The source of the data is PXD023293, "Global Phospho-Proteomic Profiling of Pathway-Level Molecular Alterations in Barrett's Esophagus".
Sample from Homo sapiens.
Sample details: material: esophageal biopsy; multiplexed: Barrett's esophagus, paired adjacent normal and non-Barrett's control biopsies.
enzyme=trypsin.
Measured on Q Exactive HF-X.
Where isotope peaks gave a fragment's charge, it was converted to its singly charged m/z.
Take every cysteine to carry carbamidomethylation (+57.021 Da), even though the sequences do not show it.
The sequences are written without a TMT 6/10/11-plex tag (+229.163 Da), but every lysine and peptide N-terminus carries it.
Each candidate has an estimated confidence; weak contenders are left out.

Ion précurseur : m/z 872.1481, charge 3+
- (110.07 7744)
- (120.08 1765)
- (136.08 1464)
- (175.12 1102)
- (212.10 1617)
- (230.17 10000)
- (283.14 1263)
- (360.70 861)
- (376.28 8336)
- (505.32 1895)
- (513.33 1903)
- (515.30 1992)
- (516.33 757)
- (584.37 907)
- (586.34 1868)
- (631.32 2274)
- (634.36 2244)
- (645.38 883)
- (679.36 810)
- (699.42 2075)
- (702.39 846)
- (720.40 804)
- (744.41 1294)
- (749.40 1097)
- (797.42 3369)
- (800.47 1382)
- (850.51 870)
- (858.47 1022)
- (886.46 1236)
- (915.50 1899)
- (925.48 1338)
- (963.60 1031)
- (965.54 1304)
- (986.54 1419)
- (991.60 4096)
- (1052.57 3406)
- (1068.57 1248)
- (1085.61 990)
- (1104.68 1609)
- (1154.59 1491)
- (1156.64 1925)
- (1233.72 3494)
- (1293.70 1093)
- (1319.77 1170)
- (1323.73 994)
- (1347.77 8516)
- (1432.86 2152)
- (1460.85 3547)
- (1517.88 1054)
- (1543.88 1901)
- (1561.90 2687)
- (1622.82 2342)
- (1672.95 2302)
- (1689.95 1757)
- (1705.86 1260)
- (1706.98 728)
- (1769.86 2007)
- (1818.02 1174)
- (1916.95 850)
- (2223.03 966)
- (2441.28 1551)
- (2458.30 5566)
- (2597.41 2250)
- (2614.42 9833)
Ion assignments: y1 (376.28), y2 (505.32), y3 (634.36), y4 (797.42), y5 (925.48), y7 (1154.59), b4 (991.60), b5 (1104.68), b6 (1233.72), b7 (1347.77), b8 (1460.85), b9 (1561.90), b10 (1689.95), b11 (1818.02), b9-H2O (1543.88), a4 (963.60), a7 (1319.77), a8 (1432.86), imm. F (120.08), imm. Y (136.08), intact tag (230.17)
Proposed peptide: FQKEIENLTQQYEEK [0.99]
Mods: only the fixed ones
Chemical formula: C109[13C]12H191N24[15N]3O36
Calculated mass: 2613.4259 Da
Mass error: -1.3 ppm
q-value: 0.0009
Protein match: Myosin-11 (MYH11, P35749)
Location: 1397-1411
Species: Homo sapiens
Order not fixed by the main ion series: F1-E4